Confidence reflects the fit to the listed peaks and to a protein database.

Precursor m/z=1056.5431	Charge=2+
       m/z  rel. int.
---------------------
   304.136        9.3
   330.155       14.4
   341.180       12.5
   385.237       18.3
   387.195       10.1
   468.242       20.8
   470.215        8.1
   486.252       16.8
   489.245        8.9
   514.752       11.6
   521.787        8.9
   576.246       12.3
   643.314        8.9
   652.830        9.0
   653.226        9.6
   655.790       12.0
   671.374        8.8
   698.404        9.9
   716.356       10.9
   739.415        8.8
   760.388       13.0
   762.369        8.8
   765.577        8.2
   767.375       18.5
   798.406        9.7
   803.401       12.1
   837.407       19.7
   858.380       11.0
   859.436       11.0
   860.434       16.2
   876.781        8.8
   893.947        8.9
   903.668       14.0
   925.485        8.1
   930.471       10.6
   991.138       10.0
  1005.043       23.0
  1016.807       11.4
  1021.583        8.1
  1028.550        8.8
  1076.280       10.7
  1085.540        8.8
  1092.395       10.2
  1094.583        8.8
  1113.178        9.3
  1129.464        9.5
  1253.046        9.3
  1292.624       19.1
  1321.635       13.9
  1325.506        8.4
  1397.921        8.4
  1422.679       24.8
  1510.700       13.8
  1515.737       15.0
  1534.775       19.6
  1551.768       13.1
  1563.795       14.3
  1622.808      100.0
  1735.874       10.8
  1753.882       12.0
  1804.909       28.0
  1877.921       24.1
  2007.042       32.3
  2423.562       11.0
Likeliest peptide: SLEGVQDELHTLTQALSAIS
Posterior probability: 90%
Molecular formula: C90H150N24O34 | Calculated mass: 2111.0746 Da | Explained intensity: 33% | Backbone bonds with an ion: 7 of 19
Ions assigned:
- 387.195: b4
- 486.252: b5
- 858.380: b8
- 1551.768: b14
- 1622.808: b15
- 1735.874: b16
- 2007.042: b19
- 671.374: y7-H2O
- 468.242: b5-H2O
- 652.830: b12-H2O^2
- 767.375: b14-H2O^2
- 803.401: b15-NH3^2
- 859.436: b16-H2O^2
- 1804.909: b17-H2O

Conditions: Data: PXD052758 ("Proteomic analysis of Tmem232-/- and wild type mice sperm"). The sample was sourced from Mus musculus. Sample details: material: sperm from caudal epididymis; time: 8 weeks old; multiplexed genotypes: Tmem232 knockout and wild type. Digest: trypsin. MS/MS acquired on timsTOF Pro. Where isotope peaks gave a fragment's charge, it was converted to its singly charged m/z.